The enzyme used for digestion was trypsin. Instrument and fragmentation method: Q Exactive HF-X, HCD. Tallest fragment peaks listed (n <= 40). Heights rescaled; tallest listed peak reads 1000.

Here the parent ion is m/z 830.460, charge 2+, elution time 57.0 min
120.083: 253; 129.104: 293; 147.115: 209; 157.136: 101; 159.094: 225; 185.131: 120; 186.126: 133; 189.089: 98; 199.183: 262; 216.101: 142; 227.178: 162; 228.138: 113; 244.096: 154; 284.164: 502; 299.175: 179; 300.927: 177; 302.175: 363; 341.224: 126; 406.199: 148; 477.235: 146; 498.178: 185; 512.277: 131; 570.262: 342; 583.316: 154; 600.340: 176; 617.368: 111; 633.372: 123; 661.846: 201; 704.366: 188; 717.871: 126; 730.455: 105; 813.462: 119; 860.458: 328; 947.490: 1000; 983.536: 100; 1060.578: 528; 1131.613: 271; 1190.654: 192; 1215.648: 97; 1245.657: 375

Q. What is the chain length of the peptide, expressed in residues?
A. It has 17 residues.

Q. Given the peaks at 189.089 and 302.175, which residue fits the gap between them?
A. The difference is 113.086, which corresponds to leucine or isoleucine (L/I), residue mass 113.084.

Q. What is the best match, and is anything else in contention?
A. TSLLNAISGVNLADSGK
Assignment confidence: 0.99

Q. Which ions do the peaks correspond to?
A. 129.104 = y1-H2O | 147.115 = y1 | 157.136 = int AI-CO | 185.131 = int AI | 186.126 = y2-H2O | 189.089 = b2 | 199.183 = int LL-CO | 227.178 = int LL | 228.138 = int LN | 284.164 = b3-H2O | 299.175 = int LNA | 302.175 = b3 | 341.224 = int LLN | 406.199 = y4 | 477.235 = y5 | 512.277 = b5-NH3 | 583.316 = b6-NH3 | 600.340 = b6 | 704.366 = y7 | 860.458 = y9 | 947.490 = y10 | 1060.578 = y11 | 1131.613 = y12 | 1245.657 = y13

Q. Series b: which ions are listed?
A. b2, b3 and b6.